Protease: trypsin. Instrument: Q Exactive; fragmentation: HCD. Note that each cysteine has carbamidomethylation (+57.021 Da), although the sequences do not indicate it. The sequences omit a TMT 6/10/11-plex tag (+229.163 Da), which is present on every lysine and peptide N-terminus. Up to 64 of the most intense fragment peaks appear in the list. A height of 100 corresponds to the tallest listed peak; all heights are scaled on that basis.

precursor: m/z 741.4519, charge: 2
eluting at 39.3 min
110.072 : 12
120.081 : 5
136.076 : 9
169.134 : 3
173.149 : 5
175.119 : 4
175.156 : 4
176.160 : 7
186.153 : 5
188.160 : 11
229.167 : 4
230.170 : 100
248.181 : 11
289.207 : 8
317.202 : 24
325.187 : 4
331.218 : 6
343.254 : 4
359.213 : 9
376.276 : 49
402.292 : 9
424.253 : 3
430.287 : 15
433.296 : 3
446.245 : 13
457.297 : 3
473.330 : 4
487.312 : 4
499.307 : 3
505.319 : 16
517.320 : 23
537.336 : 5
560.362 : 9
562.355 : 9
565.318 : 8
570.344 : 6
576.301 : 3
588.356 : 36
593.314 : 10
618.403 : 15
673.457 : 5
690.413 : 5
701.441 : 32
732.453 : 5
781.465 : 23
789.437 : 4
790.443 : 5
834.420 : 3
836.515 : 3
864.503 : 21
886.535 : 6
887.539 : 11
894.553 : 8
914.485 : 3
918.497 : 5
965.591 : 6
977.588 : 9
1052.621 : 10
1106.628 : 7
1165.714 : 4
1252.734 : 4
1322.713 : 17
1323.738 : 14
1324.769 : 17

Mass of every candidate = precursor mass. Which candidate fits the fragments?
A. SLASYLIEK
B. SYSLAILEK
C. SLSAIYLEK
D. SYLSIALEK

The answer is C, SLSAIYLEK. Matches (b and y ions) = 12 for A, 8 for B, 16 for C and 8 for D.

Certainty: 99%
Peak assignments:
136.076 imm Y
230.170 whole tag
289.207 a1
317.202 b1
376.276 y1
402.292 a2
430.287 b2
487.312 y2-H2O
499.307 b3-H2O
505.319 y2
517.320 b3
560.362 a4
570.344 b4-H2O
588.356 b4
618.403 y3
701.441 b5
732.453 precursor-H2O(2+)
781.465 y4
836.515 a6
864.503 b6
894.553 y5
965.591 y6
977.588 b7
1052.621 y7
1106.628 b8
1165.714 y8